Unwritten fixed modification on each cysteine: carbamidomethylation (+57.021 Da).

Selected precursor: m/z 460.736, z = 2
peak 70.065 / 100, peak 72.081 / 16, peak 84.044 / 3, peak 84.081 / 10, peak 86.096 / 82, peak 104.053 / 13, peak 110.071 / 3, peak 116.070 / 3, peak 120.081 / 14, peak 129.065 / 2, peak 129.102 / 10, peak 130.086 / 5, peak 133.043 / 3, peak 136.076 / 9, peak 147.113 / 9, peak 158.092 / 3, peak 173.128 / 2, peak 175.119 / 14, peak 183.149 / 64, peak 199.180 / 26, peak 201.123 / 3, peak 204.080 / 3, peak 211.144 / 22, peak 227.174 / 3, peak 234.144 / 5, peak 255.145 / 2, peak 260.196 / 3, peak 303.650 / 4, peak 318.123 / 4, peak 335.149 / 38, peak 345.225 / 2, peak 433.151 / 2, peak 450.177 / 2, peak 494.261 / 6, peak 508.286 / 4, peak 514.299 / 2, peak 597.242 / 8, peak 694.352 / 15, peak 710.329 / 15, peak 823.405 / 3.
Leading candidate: PIIFDCR
Estimated probability: 99%
Molecular formula: C41H65N11O11S; Source protein: Prohibitin 1 (PHB1, P35232); Protein positions: 64-70; Species: Homo sapiens; Measured neutral mass: 919.457 Da; Residues whose order the peaks leave open: none
What each peak is: 70.065 (imm P); 86.096 (imm L/I); 120.081 (imm F); 133.043 (imm C(cam)); 158.092 (y1-NH3); 175.119 (y1); 183.149 (a2); 199.180 (int(II-CO)); 211.144 (b2); 227.174 (int(II)); 318.123 (y2-NH3); 335.149 (y2); 433.151 (y3-NH3); 450.177 (y3); 597.242 (y4); 710.329 (y5); 823.405 (y6)

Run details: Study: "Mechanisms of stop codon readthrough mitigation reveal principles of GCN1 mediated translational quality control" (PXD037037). The study covers Caenorhabditis elegans and Homo sapiens. The sample was digested using trypsin. MS/MS on Q Exactive HF, fragmentation by HCD.